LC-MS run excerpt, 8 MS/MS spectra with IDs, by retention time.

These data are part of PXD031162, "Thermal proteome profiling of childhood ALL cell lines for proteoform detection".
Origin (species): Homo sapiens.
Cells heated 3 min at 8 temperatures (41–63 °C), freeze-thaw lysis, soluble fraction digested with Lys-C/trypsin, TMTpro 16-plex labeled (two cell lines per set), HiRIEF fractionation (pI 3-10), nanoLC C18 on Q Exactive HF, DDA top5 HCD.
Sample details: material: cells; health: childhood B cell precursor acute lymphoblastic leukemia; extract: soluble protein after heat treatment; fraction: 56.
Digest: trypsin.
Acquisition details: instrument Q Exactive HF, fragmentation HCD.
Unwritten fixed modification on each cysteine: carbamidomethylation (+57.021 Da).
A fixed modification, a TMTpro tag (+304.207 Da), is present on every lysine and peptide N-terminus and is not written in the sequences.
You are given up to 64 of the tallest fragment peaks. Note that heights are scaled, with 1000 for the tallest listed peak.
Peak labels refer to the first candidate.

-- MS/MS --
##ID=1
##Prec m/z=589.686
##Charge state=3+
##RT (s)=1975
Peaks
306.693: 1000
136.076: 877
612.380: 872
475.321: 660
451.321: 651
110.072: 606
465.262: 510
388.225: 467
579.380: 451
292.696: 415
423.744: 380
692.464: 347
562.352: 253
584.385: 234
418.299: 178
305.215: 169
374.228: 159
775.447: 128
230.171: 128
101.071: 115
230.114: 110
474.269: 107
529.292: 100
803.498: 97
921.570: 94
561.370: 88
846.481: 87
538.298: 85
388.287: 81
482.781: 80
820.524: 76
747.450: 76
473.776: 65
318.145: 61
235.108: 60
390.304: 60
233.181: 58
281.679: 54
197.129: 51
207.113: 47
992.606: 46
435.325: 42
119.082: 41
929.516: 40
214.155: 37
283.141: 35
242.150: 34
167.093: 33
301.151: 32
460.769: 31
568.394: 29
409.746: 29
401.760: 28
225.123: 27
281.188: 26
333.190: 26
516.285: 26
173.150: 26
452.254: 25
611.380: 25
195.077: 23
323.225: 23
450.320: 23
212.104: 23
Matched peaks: 451.321 [y1] | 579.380 [y2] | 692.464 [y3] | 820.524 [y4] | 921.570 [y5] | 992.606 [y6] | 418.299 [b1] | 475.321 [b2] | 612.380 [b3] | 306.693 [b3^2+] | 775.447 [b4] | 388.225 [b4^2+] | 846.481 [b5] | 423.744 [b5^2+] | 474.269 [b6^2+] | 538.298 [b7^2+] | 561.370 [y2-H2O] | 562.352 [y2-NH3] | 281.679 [y2-NH3^2+] | 803.498 [y4-NH3] | 929.516 [b6-H2O] | 465.262 [b6-H2O^2+] | 529.292 [b7-H2O^2+] | 390.304 [a1] | 584.385 [a3] | 747.450 [a4] | 207.113 [YA-CO internal] | 212.104 [TQ-H2O internal] | 214.155 [QL-CO internal] | 230.114 [TQ internal] | 235.108 [YA internal] | 242.150 [QL internal] | 283.141 [ATQ-H2O internal] | 301.151 [ATQ internal] | 101.071 [Q immonium] | 110.072 [H immonium] | 136.076 [Y immonium] | 305.215 [intact tag]
First choice: LGHYATQLQK (confidence 99%)
Theoretical neutral mass: 1766.0336 Da | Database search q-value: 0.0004 | Residues whose order the peaks leave open: none

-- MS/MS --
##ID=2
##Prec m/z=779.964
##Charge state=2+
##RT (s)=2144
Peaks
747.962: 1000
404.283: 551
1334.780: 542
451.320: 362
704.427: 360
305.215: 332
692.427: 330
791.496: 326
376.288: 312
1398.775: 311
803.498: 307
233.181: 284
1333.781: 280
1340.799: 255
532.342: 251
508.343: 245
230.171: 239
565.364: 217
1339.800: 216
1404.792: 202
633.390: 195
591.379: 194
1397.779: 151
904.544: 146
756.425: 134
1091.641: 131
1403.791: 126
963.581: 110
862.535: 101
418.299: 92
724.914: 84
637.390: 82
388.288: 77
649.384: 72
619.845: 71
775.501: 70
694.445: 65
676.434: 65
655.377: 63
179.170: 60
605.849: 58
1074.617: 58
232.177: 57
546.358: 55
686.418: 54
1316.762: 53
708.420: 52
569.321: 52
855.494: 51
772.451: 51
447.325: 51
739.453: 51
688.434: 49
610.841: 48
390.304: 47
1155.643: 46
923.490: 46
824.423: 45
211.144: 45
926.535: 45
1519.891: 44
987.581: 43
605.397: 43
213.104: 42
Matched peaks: 451.320 [y1] | 508.343 [y2] | 655.377 [y3] | 756.425 [y4] | 855.494 [y5] | 926.535 [y6] | 1155.643 [y8] | 404.283 [b1] | 532.342 [b2] | 633.390 [b3] | 704.427 [b4] | 803.498 [b5] | 904.544 [b6] | 591.379 [y3-CH4SO] | 692.427 [y4-CH4SO] | 791.496 [y5-CH4SO] | 862.535 [y6-CH4SO] | 963.581 [y7-CH4SO] | 1091.641 [y8-CH4SO] | 569.321 [y8-H2O^2+] | 686.418 [b4-H2O] | 987.581 [b7-CH4SO] | 376.288 [a1] | 605.397 [a3] | 676.434 [a4] | 775.501 [a5] | 747.962 [prec-CH4SO^2+] | 305.215 [intact tag]
First choice: VQTAVTM[+15.9949]GK (confidence 99%)
Theoretical neutral mass: 1557.9046 Da | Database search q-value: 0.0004 | Residues whose order the peaks leave open: none

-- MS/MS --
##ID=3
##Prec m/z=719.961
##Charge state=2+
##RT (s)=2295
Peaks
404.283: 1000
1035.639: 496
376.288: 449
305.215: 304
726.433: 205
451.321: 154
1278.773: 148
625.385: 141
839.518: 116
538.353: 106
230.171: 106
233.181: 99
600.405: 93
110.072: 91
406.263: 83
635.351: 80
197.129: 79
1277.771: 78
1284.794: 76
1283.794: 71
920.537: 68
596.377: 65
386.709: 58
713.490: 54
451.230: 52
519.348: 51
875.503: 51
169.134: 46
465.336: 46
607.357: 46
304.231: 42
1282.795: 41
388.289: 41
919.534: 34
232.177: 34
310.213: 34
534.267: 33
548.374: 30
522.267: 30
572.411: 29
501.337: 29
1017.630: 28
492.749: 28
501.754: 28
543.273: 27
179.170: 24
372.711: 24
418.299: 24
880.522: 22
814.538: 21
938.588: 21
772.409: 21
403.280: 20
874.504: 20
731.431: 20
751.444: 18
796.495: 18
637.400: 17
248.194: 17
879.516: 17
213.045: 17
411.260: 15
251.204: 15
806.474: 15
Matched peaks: 451.321 [y1] | 538.353 [y2] | 625.385 [y3] | 726.433 [y4] | 839.518 [y5] | 938.588 [y6] | 1035.639 [y7] | 404.283 [b1] | 501.337 [b2] | 600.405 [b3] | 713.490 [b4] | 814.538 [b5] | 411.260 [y5-H2O^2+] | 1017.630 [y7-H2O] | 376.288 [a1] | 572.411 [a3] | 169.134 [PV-CO internal] | 197.129 [PV internal] | 310.213 [PVI internal] | 305.215 [intact tag]
First choice: VPVITSSK (confidence 99%)
Theoretical neutral mass: 1437.9052 Da | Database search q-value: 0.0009 | Residues whose order the peaks leave open: none

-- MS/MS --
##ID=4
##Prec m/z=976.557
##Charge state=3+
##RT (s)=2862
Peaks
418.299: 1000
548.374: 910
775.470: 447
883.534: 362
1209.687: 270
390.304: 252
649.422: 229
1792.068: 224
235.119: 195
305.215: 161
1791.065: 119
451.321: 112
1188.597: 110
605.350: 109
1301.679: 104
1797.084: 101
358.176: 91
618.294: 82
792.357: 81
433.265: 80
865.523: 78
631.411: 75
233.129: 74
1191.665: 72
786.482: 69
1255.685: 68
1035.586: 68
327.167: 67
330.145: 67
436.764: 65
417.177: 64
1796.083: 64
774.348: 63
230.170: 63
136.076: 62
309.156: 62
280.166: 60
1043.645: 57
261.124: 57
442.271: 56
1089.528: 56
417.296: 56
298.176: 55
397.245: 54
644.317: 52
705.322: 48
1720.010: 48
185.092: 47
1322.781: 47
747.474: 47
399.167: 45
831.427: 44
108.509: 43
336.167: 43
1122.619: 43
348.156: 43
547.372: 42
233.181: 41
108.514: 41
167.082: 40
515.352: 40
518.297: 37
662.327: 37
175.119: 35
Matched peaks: 451.321 [y1] | 548.374 [y2] | 649.422 [y3] | 786.482 [y4] | 883.534 [y5] | 442.271 [y5^2+] | 1209.687 [y8] | 605.350 [y8^2+] | 1322.781 [y9] | 1255.685 [y20^2+] | 418.299 [b1] | 515.352 [b2] | 775.470 [b4] | 1035.586 [b6] | 1122.619 [b7] | 631.411 [y3-H2O] | 865.523 [y5-H2O] | 433.265 [y5-H2O^2+] | 390.304 [a1] | 747.474 [a4] | 167.082 [SP-H2O internal] | 185.092 [SP internal] | 233.129 [PY-CO internal] | 235.119 [PH internal] | 261.124 [PY internal] | 280.166 [PSL-H2O internal] | 298.176 [PSL internal] | 309.156 [PTQ-H2O internal] | 327.167 [PTQ internal] | 330.145 [PYS-H2O internal] | 336.167 [PHT internal] | 348.156 [PYS internal] | 358.176 [PPY internal] | 397.245 [PSLV internal] | 618.294 [PPYPY internal] | 662.327 [PTQPHT internal] | 705.322 [PPYPYS internal] | 136.076 [Y immonium] | 305.215 [intact tag]
First choice: LPPYPYSSPSLVLPTQPHTPK (confidence 99%)
Theoretical neutral mass: 2926.6454 Da | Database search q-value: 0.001 | Residues whose order the peaks leave open: P3-Y4, P5-Y6, S8-V12, P14-Q16

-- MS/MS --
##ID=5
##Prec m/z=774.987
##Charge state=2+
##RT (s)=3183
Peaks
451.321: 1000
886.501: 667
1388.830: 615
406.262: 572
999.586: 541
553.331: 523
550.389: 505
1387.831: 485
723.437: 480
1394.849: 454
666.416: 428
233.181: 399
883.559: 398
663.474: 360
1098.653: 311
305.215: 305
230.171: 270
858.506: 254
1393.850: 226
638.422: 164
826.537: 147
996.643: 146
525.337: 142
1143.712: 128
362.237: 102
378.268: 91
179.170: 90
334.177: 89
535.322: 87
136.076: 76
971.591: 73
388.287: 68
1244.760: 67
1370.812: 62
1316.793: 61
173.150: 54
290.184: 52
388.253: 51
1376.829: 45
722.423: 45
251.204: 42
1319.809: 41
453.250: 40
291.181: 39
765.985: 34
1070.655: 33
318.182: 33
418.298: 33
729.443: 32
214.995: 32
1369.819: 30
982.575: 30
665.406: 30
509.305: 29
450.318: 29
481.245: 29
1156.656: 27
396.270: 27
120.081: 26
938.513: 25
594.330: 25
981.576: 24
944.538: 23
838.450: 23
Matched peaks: 451.321 [y1] | 550.389 [y2] | 663.474 [y3] | 826.537 [y4] | 883.559 [y5] | 996.643 [y6] | 1143.712 [y7] | 406.262 [b1] | 553.331 [b2] | 666.416 [b3] | 723.437 [b4] | 886.501 [b5] | 999.586 [b6] | 1098.653 [b7] | 535.322 [b2-H2O] | 981.576 [b6-H2O] | 378.268 [a1] | 525.337 [a2] | 638.422 [a3] | 858.506 [a5] | 971.591 [a6] | 1070.655 [a7] | 765.985 [prec-H2O^2+] | 318.182 [FLG internal] | 334.177 [LGY internal] | 481.245 [FLGY internal] | 120.081 [F immonium] | 136.076 [Y immonium] | 305.215 [intact tag]
First choice: TFLGYLVK (confidence 99%)
Theoretical neutral mass: 1547.9572 Da | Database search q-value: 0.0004 | Residues whose order the peaks leave open: none

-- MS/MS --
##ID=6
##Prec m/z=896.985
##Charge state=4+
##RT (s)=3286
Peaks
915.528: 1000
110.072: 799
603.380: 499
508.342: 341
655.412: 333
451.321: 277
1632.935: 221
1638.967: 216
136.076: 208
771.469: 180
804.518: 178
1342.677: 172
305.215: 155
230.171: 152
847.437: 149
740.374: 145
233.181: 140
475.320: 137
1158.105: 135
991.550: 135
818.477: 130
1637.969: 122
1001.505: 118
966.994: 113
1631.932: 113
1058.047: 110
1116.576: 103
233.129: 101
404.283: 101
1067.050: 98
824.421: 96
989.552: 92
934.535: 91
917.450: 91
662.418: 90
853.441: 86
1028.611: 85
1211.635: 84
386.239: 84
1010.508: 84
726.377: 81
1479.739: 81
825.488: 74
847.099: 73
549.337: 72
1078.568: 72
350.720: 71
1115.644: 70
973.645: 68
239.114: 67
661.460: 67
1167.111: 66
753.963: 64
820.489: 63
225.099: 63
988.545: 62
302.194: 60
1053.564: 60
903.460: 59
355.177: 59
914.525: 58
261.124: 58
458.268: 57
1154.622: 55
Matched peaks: 451.321 [y1] | 508.342 [y2] | 655.412 [y3] | 818.477 [y4] | 915.528 [y5] | 458.268 [y5^2+] | 1028.611 [y6] | 1115.644 [y7] | 475.320 [b2] | 603.380 [b3] | 771.469 [b5] | 934.535 [b6] | 991.550 [b7] | 1154.622 [b8] | 1211.635 [b9] | 1342.677 [b10] | 1479.739 [b11] | 740.374 [b11^2+] | 824.421 [b13^2+] | 917.450 [b14^2+] | 966.994 [b15^2+] | 1010.508 [b16^2+] | 1067.050 [b17^2+] | 1116.576 [b18^2+] | 1167.111 [b19^2+] | 1001.505 [b16-H2O^2+] | 1058.047 [b17-H2O^2+] | 1158.105 [b19-H2O^2+] | 225.099 [HS internal] | 233.129 [PY-CO internal] | 239.114 [TH internal] | 261.124 [PY internal] | 355.177 [PAW internal] | 110.072 [H immonium] | 136.076 [Y immonium] | 305.215 [intact tag]
First choice: GLQPAYGYGMHPAWVSLVTHSLPYFGK (confidence 99%)
Theoretical neutral mass: 3583.8935 Da | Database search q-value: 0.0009 | Residues whose order the peaks leave open: G1-L2, P4-A5, P12-A13

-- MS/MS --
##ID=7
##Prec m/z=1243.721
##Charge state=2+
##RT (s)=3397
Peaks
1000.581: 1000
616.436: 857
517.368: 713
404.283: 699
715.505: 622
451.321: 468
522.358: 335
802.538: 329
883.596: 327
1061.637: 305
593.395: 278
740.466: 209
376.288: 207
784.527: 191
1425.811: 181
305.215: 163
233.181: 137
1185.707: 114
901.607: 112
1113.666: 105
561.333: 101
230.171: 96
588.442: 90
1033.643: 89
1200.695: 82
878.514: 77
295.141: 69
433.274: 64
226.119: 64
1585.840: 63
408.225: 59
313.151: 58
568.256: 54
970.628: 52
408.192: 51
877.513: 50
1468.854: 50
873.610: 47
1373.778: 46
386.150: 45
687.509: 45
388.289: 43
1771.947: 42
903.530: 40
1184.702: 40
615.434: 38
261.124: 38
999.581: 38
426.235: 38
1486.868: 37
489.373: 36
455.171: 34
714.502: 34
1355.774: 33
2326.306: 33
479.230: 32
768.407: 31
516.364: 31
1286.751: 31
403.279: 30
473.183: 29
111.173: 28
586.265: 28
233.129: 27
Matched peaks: 451.321 [y1] | 522.358 [y2] | 593.395 [y3] | 740.466 [y4] | 903.530 [y5] | 1000.581 [y6] | 1113.666 [y7] | 1200.695 [y8] | 1425.811 [y10] | 1585.840 [y11] | 1771.947 [y13] | 404.283 [b1] | 517.368 [b2] | 616.436 [b3] | 715.505 [b4] | 802.538 [b5] | 901.607 [b6] | 1061.637 [b7] | 1286.751 [b9] | 1373.778 [b10] | 1486.868 [b11] | 784.527 [b5-H2O] | 883.596 [b6-H2O] | 1355.774 [b10-H2O] | 1468.854 [b11-H2O] | 376.288 [a1] | 489.373 [a2] | 588.442 [a3] | 687.509 [a4] | 873.610 [a6] | 1033.643 [a7] | 226.119 [PQ internal] | 233.129 [PY-CO internal] | 261.124 [PY internal] | 295.141 [PQS-H2O internal] | 313.151 [PQS internal] | 386.150 [CPQ internal] | 408.192 [PYF internal] | 426.235 [PQSL internal] | 473.183 [CPQS internal] | 479.230 [PYFA internal] | 305.215 [intact tag]
First choice: VLVVSVCPQSLPYFAAK (confidence 99%)
Theoretical neutral mass: 2485.4264 Da | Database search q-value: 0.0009 | Residues whose order the peaks leave open: P8-Q9

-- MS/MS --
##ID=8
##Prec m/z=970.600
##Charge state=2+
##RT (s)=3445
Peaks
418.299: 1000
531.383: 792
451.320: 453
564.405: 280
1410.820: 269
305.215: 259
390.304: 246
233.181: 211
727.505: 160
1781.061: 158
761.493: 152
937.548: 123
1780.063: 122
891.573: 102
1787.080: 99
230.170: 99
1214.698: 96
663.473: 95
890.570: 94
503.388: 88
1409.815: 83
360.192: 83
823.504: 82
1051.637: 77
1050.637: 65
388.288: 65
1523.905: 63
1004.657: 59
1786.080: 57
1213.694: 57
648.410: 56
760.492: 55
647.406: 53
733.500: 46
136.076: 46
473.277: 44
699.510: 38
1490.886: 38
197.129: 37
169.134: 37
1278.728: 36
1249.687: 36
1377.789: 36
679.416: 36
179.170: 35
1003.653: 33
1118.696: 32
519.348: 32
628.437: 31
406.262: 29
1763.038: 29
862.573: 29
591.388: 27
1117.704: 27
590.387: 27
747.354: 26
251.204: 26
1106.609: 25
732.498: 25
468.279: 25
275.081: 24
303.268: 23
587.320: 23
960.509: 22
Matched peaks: 451.320 [y1] | 564.405 [y2] | 663.473 [y3] | 823.504 [y4] | 937.548 [y5] | 1050.637 [y6] | 1213.694 [y7] | 1409.815 [y9] | 418.299 [b1] | 531.383 [b2] | 628.437 [b3] | 727.505 [b4] | 890.570 [b5] | 1003.653 [b6] | 1117.704 [b7] | 390.304 [a1] | 503.388 [a2] | 699.510 [a4] | 862.573 [a5] | 169.134 [PV-CO internal] | 197.129 [PV internal] | 275.081 [NC internal] | 360.192 [PVY internal] | 473.277 [LPVY internal] | 587.320 [PVYLN internal] | 747.354 [PVYLNC internal] | 136.076 [Y immonium] | 305.215 [intact tag] | 891.573 [b5 M+1] | 1051.637 [y6 M+1]
First choice: LLPVYLNCVLK (confidence 99%)
Theoretical neutral mass: 1939.1826 Da | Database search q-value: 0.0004 | Residues whose order the peaks leave open: none